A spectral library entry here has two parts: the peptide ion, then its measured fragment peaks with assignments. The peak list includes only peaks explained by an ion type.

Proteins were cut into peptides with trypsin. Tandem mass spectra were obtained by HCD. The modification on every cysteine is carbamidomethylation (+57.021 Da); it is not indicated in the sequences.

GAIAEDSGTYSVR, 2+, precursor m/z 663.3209
(101.071, 122) = a2
(102.056, 349) = imm E
(112.087, 53) = imm R-NH3
(129.066, 110) = b2
(136.076, 343) = imm Y
(157.134, 196) = int. AI-CO
(158.092, 137) = y1-NH3
(173.092, 143) = int. AE-CO
(175.119, 864) = y1
(185.129, 253) = int. AI
(187.108, 46) = int. SV
(201.087, 160) = int. AE
(214.154, 116) = a3
(217.082, 191) = int. ED-CO
(242.150, 910) = b3
(245.078, 43) = int. ED
(247.108, 50) = int. TY-H2O
(265.118, 57) = int. TY
(274.188, 66) = y2
(285.193, 77) = a4
(313.187, 164) = b4
(316.115, 79) = int. AED
(361.218, 131) = y3
(524.282, 175) = y4
(625.332, 113) = y5
(682.352, 316) = y6
(769.384, 774) = y7
(866.397, 65) = y8-H2O
(884.411, 878) = y8
(995.441, 144) = y9-H2O
(1013.455, 841) = y9
(1066.474, 101) = y10-H2O
(1084.490, 999) = y10
(1197.565, 50) = y11
Estimated probability: 99%

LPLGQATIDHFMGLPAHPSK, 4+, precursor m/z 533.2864
(147.113, 329) = y1
(183.149, 720) = a2
(211.144, 339) = b2
(226.119, 97) = y4-NH3²⁺
(234.145, 289) = y2
(268.166, 134) = int. PLG
(306.156, 273) = int. PAH
(313.187, 140) = y3-H2O
(318.677, 305) = y6²⁺
(331.198, 999) = y3
(396.225, 97) = int. PLGQ
(468.258, 218) = y4
(523.787, 149) = b10²⁺
(539.297, 123) = y5
(611.312, 106) = y11²⁺
(636.354, 744) = y6
(691.349, 105) = b13²⁺
(691.850, 107) = b13²⁺ iso1
(775.892, 89) = y14²⁺
(796.426, 135) = b15²⁺
(806.451, 308) = y8
(811.418, 134) = y15²⁺
(903.951, 103) = y17²⁺
(904.452, 171) = y17²⁺ iso1
(909.506, 136) = b9
(937.489, 172) = y9
(1084.554, 92) = y10
Estimated probability: 99%

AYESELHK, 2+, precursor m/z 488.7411
(84.045, 58) = imm E-H2O
(84.081, 107) = imm K-NH3
(86.097, 309) = imm L/I
(101.108, 15) = imm K
(102.056, 68) = imm E
(110.072, 305) = imm H
(129.103, 147) = y1-H2O
(130.087, 78) = y1-NH3
(136.076, 999) = imm Y
(147.113, 124) = y1
(189.088, 11) = int. ES-CO
(199.072, 17) = int. ES-H2O
(207.113, 906) = a2
(217.082, 21) = int. ES
(223.156, 21) = int. LH-CO
(235.107, 186) = b2
(251.151, 41) = int. LH
(265.118, 85) = int. YE-CO
(266.161, 105) = y2-H2O
(284.172, 229) = y2
(293.114, 52) = int. YE
(328.115, 12) = int. ESE-H2O
(346.125, 24) = int. ESE
(362.684, 47) = y6-H2O²⁺
(364.152, 18) = b3
(380.193, 17) = int. ELH
(397.256, 57) = y3
(453.221, 44) = y7²⁺
(467.226, 28) = int. SELH
(526.298, 22) = y4
(595.321, 21) = y5-H2O
(613.331, 203) = y5
(724.363, 102) = y6-H2O
(742.373, 284) = y6
(905.441, 32) = y7
Estimated probability: 99%

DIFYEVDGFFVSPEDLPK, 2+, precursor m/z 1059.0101
(147.112, 160) = y1
(201.124, 729) = a2
(229.119, 722) = b2
(244.166, 539) = y2
(283.144, 455) = int. FY-CO
(293.114, 628) = int. YE
(311.139, 300) = int. FY
(320.126, 213) = int. DGF
(342.132, 406) = int. PED
(376.188, 999) = b3
(429.164, 331) = int. SPED
(440.181, 205) = int. FYE
(472.274, 323) = y4
(539.254, 370) = b4
(668.295, 308) = b5
(698.372, 993) = y6
(785.406, 821) = y7
(1031.547, 792) = y9
(1178.606, 324) = y10
(1235.640, 497) = y11
(1350.654, 636) = y12
(1449.712, 300) = y13
Estimated probability: 99%

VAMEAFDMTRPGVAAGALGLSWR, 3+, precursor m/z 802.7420
(171.113, 314) = b2
(173.092, 30) = int. EA-CO
(175.090, 88) = int. AM-CO
(175.119, 135) = y1
(201.087, 67) = int. EA
(201.124, 27) = int. LS
(203.085, 156) = int. AM
(205.099, 23) = int. MT-CO
(219.113, 22) = int. AF
(228.135, 24) = int. GVA
(233.096, 172) = int. MT
(242.151, 69) = int. VAA
(246.125, 22) = int. SW-CO
(254.150, 47) = int. PGV
(261.091, 331) = int. ME
(263.104, 23) = int. FD
(274.119, 37) = int. SW
(302.154, 107) = b3
(325.188, 43) = int. PGVA
(332.128, 303) = int. AME
(334.138, 48) = int. AFD
(344.172, 42) = y2-NH3
(361.199, 50) = y2
(431.199, 102) = b4
(448.231, 68) = y3
(474.243, 25) = a5
(502.234, 31) = b5
(504.222, 26) = int. DMTR
(561.322, 24) = y4
(618.338, 254) = y5
(705.906, 82) = y14²⁺
(731.425, 114) = y6
(756.429, 187) = y15²⁺
(821.947, 615) = y16²⁺
(859.482, 224) = y8
(870.947, 26) = y17-NH3²⁺
(871.448, 50) = y17-NH3²⁺ iso1
(879.462, 640) = y17²⁺
(930.520, 99) = y9
(952.996, 846) = y18²⁺
(979.508, 22) = y19-H2O²⁺
(980.001, 37) = b20²⁺
(988.515, 999) = y19²⁺
(1001.559, 131) = y10
(1044.027, 107) = y20-H2O²⁺
(1053.038, 571) = y20²⁺
(1118.556, 404) = y21²⁺
(1152.523, 52) = b10
(1154.076, 226) = y22²⁺
(1254.700, 345) = y13
(1306.600, 30) = b12
Estimated probability: 99%